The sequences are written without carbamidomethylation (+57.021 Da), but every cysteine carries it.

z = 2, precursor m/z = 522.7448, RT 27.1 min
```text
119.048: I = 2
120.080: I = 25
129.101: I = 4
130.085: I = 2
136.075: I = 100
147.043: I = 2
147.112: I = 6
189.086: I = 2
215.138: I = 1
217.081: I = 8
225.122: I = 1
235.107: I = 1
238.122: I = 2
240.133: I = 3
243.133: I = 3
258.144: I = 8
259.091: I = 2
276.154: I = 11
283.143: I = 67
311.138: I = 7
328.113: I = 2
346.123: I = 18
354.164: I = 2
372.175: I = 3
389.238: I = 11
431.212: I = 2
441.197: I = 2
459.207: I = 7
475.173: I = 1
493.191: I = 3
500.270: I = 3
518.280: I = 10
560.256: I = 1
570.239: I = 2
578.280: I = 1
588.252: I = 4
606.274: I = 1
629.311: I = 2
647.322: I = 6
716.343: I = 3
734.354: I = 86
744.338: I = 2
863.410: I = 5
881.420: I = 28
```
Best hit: YFSEELEK
Confidence: near certain
Modifications: none | Theoretical neutral mass: 1043.4811 Da | Precursor error: -5.8 ppm | Cleavages seen: 7 of 7 | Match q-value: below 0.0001 | Source protein: Ribosomal subunit interface protein (Fjoh_1340, A5FK95) | Protein's organism: Flavobacterium johnsoniae | Precursor neutral mass: 1043.475 Da | Order not shown by the fragments: none
Peak labels: immonium F = 120.080, y1-H2O = 129.101, y1-NH3 = 130.085, immonium Y = 136.075, y1 = 147.112, SE-CO internal = 189.086, EL-CO internal = 215.138, SE internal = 217.081, EL-H2O internal = 225.122, FS internal = 235.107, EL internal = 243.133, y2-H2O = 258.144, EE internal = 259.091, y2 = 276.154, a2 = 283.143, b2 = 311.138, SEE-H2O internal = 328.113, SEE internal = 346.123, EEL-H2O internal = 354.164, EEL internal = 372.175, y3 = 389.238, SEEL internal = 459.207, FSEE internal = 493.191, y4-H2O = 500.270, y4 = 518.280, y5-H2O = 629.311, y5 = 647.322, y6-H2O = 716.343, y6 = 734.354, y7-H2O = 863.410, y7 = 881.420

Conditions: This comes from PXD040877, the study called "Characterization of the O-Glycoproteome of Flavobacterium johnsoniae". Species of origin: Flavobacterium johnsoniae UW101. The enzyme used for digestion was trypsin. The measurements were made on Orbitrap Fusion Lumos.